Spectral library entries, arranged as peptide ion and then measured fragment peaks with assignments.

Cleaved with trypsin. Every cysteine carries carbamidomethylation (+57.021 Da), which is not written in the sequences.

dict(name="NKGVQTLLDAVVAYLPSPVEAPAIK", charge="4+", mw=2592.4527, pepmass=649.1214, mz=np.array([120.081, 129.102, 136.075, 143.117, 147.112, 157.097, 159.091, 169.096, 169.133, 171.112, 175.118, 185.091, 187.144, 197.128, 199.179, 201.123, 207.112, 214.118, 215.138, 229.117, 230.113, 235.106, 243.144, 249.158, 270.180, 277.153, 282.179, 286.138, 289.153, 334.175, 381.212, 385.208, 399.232, 412.745, 428.285, 447.257, 456.241, 485.270, 496.280, 499.321, 504.787, 520.787, 527.291, 556.324, 561.326, 561.831, 570.320, 571.307, 581.287, 610.328, 617.591, 619.857, 628.359, 706.599, 727.433, 741.423, 824.484, 862.455, 911.512, 969.532, 1008.569, 1040.571, 1121.645, 1139.634]), intensity=np.array([20, 13, 56, 7, 6, 14, 5, 4, 18, 13, 6, 21, 5, 7, 6, 6, 6, 6, 5, 13, 4, 15, 5, 5, 6, 4, 5, 8, 5, 30, 4, 6, 15, 68, 33, 14, 4, 12, 5, 19, 22, 15, 14, 4, 4, 4, 14, 5, 5, 7, 5, 7, 32, 5, 17, 29, 65, 5, 24, 12, 100, 26, 7, 23]), ann=["", "y_1-H2O", "Y immonium", "internal-AV-CO", "y_1", "internal-GV", "", "internal-AP", "internal-PV-CO", "internal-AV", "", "internal-PS", "internal-TL-CO", "internal-PV", "", "internal-LD-CO", "internal-AY-CO", "", "internal-TL", "internal-LD", "internal-QT", "internal-AY", "b_2", "internal-YL-CO", "internal-AVV", "internal-YL", "internal-PAI", "internal-DAV", "", "internal-VAY", "internal-PSPV", "internal-DAVV", "b_4", "y_8²⁺", "y_4", "y_9-H2O²⁺", "", "b_9²⁺", "y_10-NH3²⁺", "y_5", "y_10²⁺", "b_10²⁺", "b_5", "", "y_11²⁺", "y_11²⁺ 13C", "b_11²⁺", "", "internal-PSPVEA", "b_6-H2O", "", "b_12²⁺", "y_6", "", "y_7", "b_7", "y_8", "", "y_9", "b_9", "y_10", "b_10", "y_11", "b_11"])
P(correct): 99%

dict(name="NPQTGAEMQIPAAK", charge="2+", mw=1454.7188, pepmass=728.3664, mz=np.array([101.071, 104.002, 129.102, 130.086, 136.076, 147.113, 184.108, 191.118, 195.076, 200.139, 212.103, 218.150, 219.113, 226.118, 230.113, 240.134, 264.098, 278.114, 281.125, 289.187, 306.108, 322.151, 323.135, 327.166, 340.161, 348.155, 381.212, 386.239, 389.148, 470.188, 499.323, 510.257, 554.260, 627.382, 671.344, 706.047, 710.356, 731.338, 758.421, 829.344, 887.462, 947.818, 958.507, 1015.527, 1116.572, 1366.050]), intensity=np.array([5, 3, 6, 3, 3, 12, 3, 3, 5, 4, 5, 22, 5, 11, 3, 6, 3, 3, 3, 10, 12, 4, 10, 4, 15, 15, 11, 100, 3, 4, 11, 5, 3, 5, 14, 4, 3, 4, 14, 3, 15, 3, 3, 32, 32, 4]), ann=["Q immonium", "", "y_1-H2O", "y_1-NH3", "", "y_1", "a_2", "", "b_2-NH3", "y_2-H2O", "b_2", "y_2", "", "internal-PQ", "internal-QT", "internal-PAA", "", "", "", "y_3", "", "b_3-H2O", "b_3-NH3", "internal-PQT", "b_3", "", "", "y_4", "internal-EMQ", "", "y_5", "", "", "y_6", "y_13²⁺", "", "", "", "y_7", "b_8", "y_8", "", "y_9", "y_10", "y_11", ""])
P(correct): 99%

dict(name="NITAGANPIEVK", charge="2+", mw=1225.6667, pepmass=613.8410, mz=np.array([129.102, 130.086, 141.102, 145.097, 147.113, 155.118, 173.092, 183.113, 183.149, 200.139, 200.149, 211.144, 214.419, 214.436, 214.446, 228.134, 246.181, 260.196, 272.171, 311.171, 329.181, 340.186, 357.213, 375.224, 439.254, 495.219, 585.360, 699.402, 754.371, 770.438, 827.460, 898.497, 999.544]), intensity=np.array([7, 2, 7, 4, 8, 14, 3, 9, 2, 100, 3, 2, 8, 19, 5, 23, 7, 2, 10, 9, 6, 9, 2, 3, 2, 2, 26, 9, 3, 3, 26, 21, 48]), ann=["y_1-H2O", "y_1-NH3", "", "internal-TA-CO", "y_1", "", "internal-TA", "", "internal-PI-CO", "a_2", "", "internal-PI", "", "", "", "b_2", "y_2", "", "", "b_3-H2O", "b_3", "internal-PIE", "y_3-H2O", "y_3", "internal-PIEV", "", "y_5", "y_6", "", "y_7", "y_8", "y_9", "y_10"])
P(correct): 99%

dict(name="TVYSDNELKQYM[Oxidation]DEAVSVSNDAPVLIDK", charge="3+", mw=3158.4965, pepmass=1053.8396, mz=np.array([101.071, 120.081, 129.102, 130.086, 136.075, 147.112, 159.092, 159.112, 169.133, 171.112, 173.128, 187.107, 197.128, 201.123, 211.144, 216.014, 216.029, 216.038, 226.118, 240.133, 245.076, 262.139, 303.330, 310.211, 316.113, 317.109, 364.186, 366.127, 375.221, 376.115, 474.218, 488.307, 494.331, 538.320, 624.214, 684.426, 699.326, 702.284, 723.394, 755.461, 766.804, 796.317, 802.338, 803.424, 824.328, 852.867, 866.862, 870.492, 902.382, 919.396, 937.410, 984.535, 1071.563, 1170.632, 1194.550, 1215.562, 1240.645, 1257.666, 1356.722, 1357.609, 1357.765, 1403.551, 1488.643, 1603.666]), intensity=np.array([6, 17, 36, 7, 57, 26, 6, 9, 7, 6, 75, 15, 22, 44, 6, 27, 9, 7, 6, 7, 21, 65, 7, 16, 18, 6, 8, 8, 31, 7, 17, 34, 6, 9, 6, 68, 7, 8, 6, 44, 8, 9, 20, 6, 7, 6, 18, 19, 6, 7, 14, 27, 100, 30, 19, 6, 7, 74, 15, 19, 7, 6, 7, 15]), ann=["Q immonium", "", "y_1-H2O", "y_1-NH3", "Y immonium", "y_1", "", "internal-VS-CO", "internal-PV-CO", "internal-AV", "a_2", "internal-VS", "internal-PV", "b_2", "", "", "", "", "", "", "internal-DE", "y_2", "", "internal-PVL", "internal-DEA", "internal-SDN", "b_3", "internal-YSD", "y_3", "", "", "y_4", "", "internal-PVLID", "", "y_6", "", "", "", "y_7", "", "", "b_13²⁺", "", "", "", "b_14²⁺", "y_8", "b_15²⁺", "", "", "y_9", "y_10", "y_11", "", "", "y_12-NH3", "y_12", "y_13", "", "", "", "b_12", "b_13"])
P(correct): 99%

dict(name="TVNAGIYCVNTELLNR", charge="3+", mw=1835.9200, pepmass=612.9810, mz=np.array([101.071, 102.055, 110.071, 120.081, 129.102, 130.065, 130.086, 133.043, 136.075, 143.118, 147.112, 157.133, 158.092, 159.091, 173.128, 175.119, 181.097, 185.128, 185.164, 186.087, 187.144, 197.128, 201.123, 205.097, 213.086, 213.159, 215.139, 215.335, 221.103, 242.149, 243.108, 243.133, 249.097, 249.159, 276.133, 289.162, 315.165, 324.101, 356.191, 402.246, 515.328, 556.306, 607.355, 623.304, 644.370, 678.392, 707.335, 745.418, 765.425, 786.365, 820.421, 836.462, 841.448, 842.437, 859.461, 893.481, 941.507, 949.428, 958.531, 975.435, 1012.529, 1024.512, 1040.548, 1281.615]), intensity=np.array([12, 8, 21, 69, 37, 10, 12, 9, 72, 10, 19, 15, 12, 12, 100, 22, 8, 17, 20, 22, 8, 9, 31, 13, 7, 17, 17, 15, 9, 9, 16, 7, 8, 8, 7, 9, 8, 9, 9, 14, 26, 7, 8, 15, 16, 9, 7, 20, 24, 14, 7, 13, 11, 20, 33, 35, 8, 8, 10, 10, 7, 9, 19, 8]), ann=["", "E immonium", "", "", "", "", "", "C(cam) immonium", "Y immonium", "", "", "", "y_1-NH3", "", "a_2", "y_1", "", "", "", "", "", "", "b_2", "", "", "", "", "", "", "internal-AGI", "internal-NAG", "", "", "", "", "y_2", "b_3", "", "internal-NAGI", "y_3", "y_4", "b_6", "", "", "y_5", "", "", "y_6", "", "", "", "", "y_7-H2O", "y_7-NH3", "y_7", "", "y_8-NH3", "", "y_8", "", "", "", "", "y_10"])
P(correct): 99%

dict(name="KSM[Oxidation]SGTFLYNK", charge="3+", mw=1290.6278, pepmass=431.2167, mz=np.array([102.055, 110.072, 112.076, 120.081, 129.102, 130.086, 136.076, 147.113, 173.128, 175.119, 183.112, 185.165, 186.090, 195.087, 197.128, 201.123, 208.953, 209.092, 210.950, 213.159, 215.138, 215.458, 215.471, 226.118, 231.112, 233.164, 234.144, 244.128, 244.165, 249.123, 249.159, 261.156, 277.118, 278.113, 278.153, 284.123, 302.134, 308.171, 320.919, 343.014, 347.228, 355.170, 359.027, 360.028, 361.025, 374.720, 407.193, 412.875, 415.213, 422.213, 424.218, 472.232, 537.302, 577.318, 582.324, 585.316, 590.258, 608.268, 648.356, 684.370, 731.405, 737.326, 755.338, 761.434]), intensity=np.array([5, 18, 6, 100, 69, 26, 55, 46, 12, 13, 10, 36, 4, 11, 4, 6, 46, 5, 22, 11, 4, 29, 5, 20, 23, 12, 10, 16, 14, 14, 14, 39, 4, 10, 9, 5, 6, 11, 11, 4, 5, 12, 10, 13, 55, 12, 5, 6, 5, 6, 54, 27, 30, 4, 4, 14, 13, 16, 37, 5, 5, 5, 6, 14]), ann=["", "", "", "F immonium", "y_1-H2O", "y_1-NH3", "Y immonium", "y_1", "", "", "", "", "", "", "", "", "", "", "", "", "", "", "", "", "", "", "", "y_2-NH3", "", "", "", "y_2", "", "", "", "", "", "", "", "", "", "", "", "", "", "", "y_3-NH3", "", "", "", "y_3", "", "y_4", "", "", "", "b_6-H2O", "b_6", "", "y_5", "", "b_7-H2O", "b_7", ""])
P(correct): 99%